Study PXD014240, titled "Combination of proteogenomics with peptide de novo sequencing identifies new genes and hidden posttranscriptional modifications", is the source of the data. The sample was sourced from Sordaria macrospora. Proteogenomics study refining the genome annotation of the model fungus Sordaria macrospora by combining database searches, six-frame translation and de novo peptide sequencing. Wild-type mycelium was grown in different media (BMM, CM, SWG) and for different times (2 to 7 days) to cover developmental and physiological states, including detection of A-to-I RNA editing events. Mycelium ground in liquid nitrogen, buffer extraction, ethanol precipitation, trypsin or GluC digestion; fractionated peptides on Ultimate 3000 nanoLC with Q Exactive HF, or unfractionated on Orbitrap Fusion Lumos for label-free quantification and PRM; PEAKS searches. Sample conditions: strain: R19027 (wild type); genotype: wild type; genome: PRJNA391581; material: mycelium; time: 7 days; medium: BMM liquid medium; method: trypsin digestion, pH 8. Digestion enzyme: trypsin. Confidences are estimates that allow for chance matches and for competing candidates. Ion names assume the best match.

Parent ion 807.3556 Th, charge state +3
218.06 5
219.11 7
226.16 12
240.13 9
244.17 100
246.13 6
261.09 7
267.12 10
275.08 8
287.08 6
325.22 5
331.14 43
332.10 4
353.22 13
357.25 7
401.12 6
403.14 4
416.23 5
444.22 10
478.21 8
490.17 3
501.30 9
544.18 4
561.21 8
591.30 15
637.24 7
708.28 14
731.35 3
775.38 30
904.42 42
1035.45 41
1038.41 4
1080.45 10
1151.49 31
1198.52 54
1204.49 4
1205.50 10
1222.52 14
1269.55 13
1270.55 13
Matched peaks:
244.17  y2
357.25  y3
501.30  y5
775.38  y7
904.42  y8
1035.45  y9
1198.52  y10
1269.55  y11
331.14  b3
444.22  b4
591.30  b5
1080.45  b10
1151.49  b11
1222.52  b12
226.16  y2-H2O
731.35  b7-H2O
1205.50  b12-NH3
416.23  a4
218.06  GC(+57.02) internal
261.09  ME internal
275.08  C(+57.02)N internal
332.10  GC(+57.02)N internal
478.21  GC(+57.02)IF internal
Putative peptide: IGC(+57.02)IFGTGC(+57.02)NAAYMENC(+57.02)GSIPK, 0.99
PTMs: carbamidomethylation on C3, carbamidomethylation on C9 and carbamidomethylation on C17; Monoisotopic mass: 2419.0429 Da; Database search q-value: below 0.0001; Source protein: Phosphotransferase (SMACR_05818, A0A8S8ZJH6); Taxon: Sordaria macrospora; Precursor neutral mass: 2419.045 Da; Order not shown by the fragments: I1-C3, G6-N10, N16-C17, G18-S19, P21-K22